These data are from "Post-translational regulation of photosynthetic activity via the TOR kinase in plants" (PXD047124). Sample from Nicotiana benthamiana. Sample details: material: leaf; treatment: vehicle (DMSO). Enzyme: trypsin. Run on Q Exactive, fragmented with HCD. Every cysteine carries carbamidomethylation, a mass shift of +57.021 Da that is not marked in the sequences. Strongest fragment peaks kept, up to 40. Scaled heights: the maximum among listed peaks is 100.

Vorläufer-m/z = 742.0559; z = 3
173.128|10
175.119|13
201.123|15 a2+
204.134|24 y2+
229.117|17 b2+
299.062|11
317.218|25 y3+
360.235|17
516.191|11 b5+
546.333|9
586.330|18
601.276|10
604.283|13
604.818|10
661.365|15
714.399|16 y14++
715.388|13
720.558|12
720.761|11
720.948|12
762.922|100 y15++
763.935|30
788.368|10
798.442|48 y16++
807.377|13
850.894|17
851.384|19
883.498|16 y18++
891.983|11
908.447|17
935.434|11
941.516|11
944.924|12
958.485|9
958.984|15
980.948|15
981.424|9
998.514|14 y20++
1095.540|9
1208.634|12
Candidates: {"LDDDGLAPPGTRVSGEDVIIGK": "strong"}
Modified residues: none; Precursor error: +3.4 ppm; Share of listed intensity explained: 42%; Bonds covered: 8 of 21; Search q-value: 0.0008; Order not shown by the fragments: L1-D2, P9-I19, G21-K22